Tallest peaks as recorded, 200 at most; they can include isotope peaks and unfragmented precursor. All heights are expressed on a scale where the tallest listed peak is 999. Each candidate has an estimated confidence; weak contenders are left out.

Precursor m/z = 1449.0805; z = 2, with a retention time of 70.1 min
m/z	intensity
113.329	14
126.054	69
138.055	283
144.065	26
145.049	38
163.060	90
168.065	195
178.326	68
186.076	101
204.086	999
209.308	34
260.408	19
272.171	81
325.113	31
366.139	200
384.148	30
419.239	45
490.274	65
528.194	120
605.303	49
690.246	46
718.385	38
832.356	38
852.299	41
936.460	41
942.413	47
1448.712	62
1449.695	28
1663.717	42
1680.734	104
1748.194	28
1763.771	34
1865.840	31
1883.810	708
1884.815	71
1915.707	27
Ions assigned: y2 +PR 272.17, y3 +F 419.24, y4 +A 490.27, y5 +D 605.30, y6 +L 718.39, y8 +SM 936.46, HexNAc fragment 138.06, HexNAc fragment 144.07, HexNAc-2H2O 168.07, HexNAc-H2O 186.08, HexNAc 204.09, HexHexNAc 366.14, Hex2HexNAc 528.19, Y1^2 942.41, Y0 1680.73, Y1 1883.81, Y1 isotope 1884.82
Rank 1: DC(+125.05)VTN(+1216.42)SSMLDAFPR
Match confidence: 90%
Other contenders: none found
Modified residues: N-ethylmaleimide on C2 and an N-glycan of composition HexNAc2Hex5 on N5 | Molecular formula: C116H185N21O60S2 | Share of listed intensity explained: 80% | Bond coverage: 6 of 13

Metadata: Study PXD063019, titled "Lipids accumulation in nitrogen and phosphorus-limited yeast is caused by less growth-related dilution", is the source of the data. Species listed for the study: Yarrowia lipolytica and Rhodotorula toruloides. Conditions of this sample: strain: IFO0880; material: cells; method: label-free data-dependent acquisition, Orbitrap Fusion Lumos. Proteins were proteolysed with trypsin. Fragmentation = HCD.